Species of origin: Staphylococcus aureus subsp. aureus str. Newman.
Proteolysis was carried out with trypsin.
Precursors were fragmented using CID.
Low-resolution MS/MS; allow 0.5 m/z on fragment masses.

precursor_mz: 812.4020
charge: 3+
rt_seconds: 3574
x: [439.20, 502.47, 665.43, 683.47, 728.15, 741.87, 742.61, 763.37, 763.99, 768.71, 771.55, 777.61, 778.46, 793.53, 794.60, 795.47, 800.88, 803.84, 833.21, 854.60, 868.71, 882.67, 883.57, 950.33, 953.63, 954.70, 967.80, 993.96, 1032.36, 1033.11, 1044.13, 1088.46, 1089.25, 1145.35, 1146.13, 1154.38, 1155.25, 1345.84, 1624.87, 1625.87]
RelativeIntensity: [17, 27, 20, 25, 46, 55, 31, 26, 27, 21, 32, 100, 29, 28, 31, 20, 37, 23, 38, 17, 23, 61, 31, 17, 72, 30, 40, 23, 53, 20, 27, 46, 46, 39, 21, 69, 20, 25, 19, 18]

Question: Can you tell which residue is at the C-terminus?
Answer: Lysine, written K.

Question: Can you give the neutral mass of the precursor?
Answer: 2434.184 Da, which is the difference m/z − 1.00728 multiplied by 3.

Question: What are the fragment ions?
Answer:
- 502.47: y4+
- 882.67: y8+
- 953.63: y9+
- 833.21: y15++
- 950.33: y17++
- 993.96: y18++
- 1044.13: y19++
- 1154.38: y21++
- 771.55: b7+
- 1345.84: b12+
- 741.87: b13++
- 777.61: b14++
- 1624.87: b15+
- 967.80: b18++
- 1032.36: b19++
- 1088.46: b20++
- 1145.35: b21++
- 793.53: y7-H2O+
- 794.60: y7-NH3+
- 683.47: b6-NH3+
- 768.71: b14-H2O++
- 763.99: b21+++ or y21-H2O+++
- 868.71: y16++ or b8+
- 795.47: y7-NH3+ M+1
- 883.57: y8+ M+1
- 954.70: y9+ M+1
- 1625.87: b15+ M+1

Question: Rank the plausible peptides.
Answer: KGYTSYAPQYEGHAAPPDEILK (confidence 99%)